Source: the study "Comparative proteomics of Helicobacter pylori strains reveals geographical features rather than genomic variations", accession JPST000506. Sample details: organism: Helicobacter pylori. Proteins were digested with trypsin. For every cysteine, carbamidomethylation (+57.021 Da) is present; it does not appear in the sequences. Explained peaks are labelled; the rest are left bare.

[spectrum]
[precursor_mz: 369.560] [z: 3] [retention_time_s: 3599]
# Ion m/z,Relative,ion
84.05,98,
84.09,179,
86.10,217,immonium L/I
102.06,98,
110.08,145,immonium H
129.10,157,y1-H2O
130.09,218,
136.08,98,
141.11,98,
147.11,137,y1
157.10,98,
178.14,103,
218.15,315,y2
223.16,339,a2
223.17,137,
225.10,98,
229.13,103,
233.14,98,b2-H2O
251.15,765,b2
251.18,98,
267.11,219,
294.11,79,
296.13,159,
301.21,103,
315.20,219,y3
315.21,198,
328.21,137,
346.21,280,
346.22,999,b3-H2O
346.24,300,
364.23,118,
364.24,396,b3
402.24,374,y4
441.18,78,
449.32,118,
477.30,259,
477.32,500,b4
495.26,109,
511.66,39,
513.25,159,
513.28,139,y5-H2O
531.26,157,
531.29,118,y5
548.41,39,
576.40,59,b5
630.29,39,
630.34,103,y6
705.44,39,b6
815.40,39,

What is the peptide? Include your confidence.
1. HLIIVESPAK: 99%

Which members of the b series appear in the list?
b2, b3, b4, b5 and b6.

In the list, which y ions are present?
y1, y2, y3, y4, y5 and y6.